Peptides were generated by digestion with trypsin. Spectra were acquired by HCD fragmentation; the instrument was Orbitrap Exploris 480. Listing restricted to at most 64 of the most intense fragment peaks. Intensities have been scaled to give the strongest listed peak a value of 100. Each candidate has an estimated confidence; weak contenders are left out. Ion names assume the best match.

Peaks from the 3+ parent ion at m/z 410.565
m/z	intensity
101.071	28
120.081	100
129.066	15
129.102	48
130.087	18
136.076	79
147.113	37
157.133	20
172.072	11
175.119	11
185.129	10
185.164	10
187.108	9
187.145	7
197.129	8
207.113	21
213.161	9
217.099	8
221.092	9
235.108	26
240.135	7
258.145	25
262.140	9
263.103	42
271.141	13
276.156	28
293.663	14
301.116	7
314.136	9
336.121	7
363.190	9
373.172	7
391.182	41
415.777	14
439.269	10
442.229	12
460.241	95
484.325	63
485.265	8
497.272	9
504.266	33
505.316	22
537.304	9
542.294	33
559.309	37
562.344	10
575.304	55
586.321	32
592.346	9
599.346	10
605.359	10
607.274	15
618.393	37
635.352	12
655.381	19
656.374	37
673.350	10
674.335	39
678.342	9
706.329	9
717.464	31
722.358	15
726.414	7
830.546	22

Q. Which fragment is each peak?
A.
147.113: y1
276.156: y2
391.182: y3
504.266: y4
575.304: y5
542.294: b5
655.381: b6
726.414: b7
129.102: y1-H2O
130.087: y1-NH3
258.145: y2-H2O
373.172: y3-H2O
301.116: internal QDG
101.071: imm Q

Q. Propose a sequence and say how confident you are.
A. KIQDGLAIDEK
Match confidence: confident, 99%
Probable second peptide in the scan: FDVPTDK (2+, m/z 411.20): y2 262.140, b2 263.103, y3 363.190, y4 460.241, y5 559.309, y6 674.335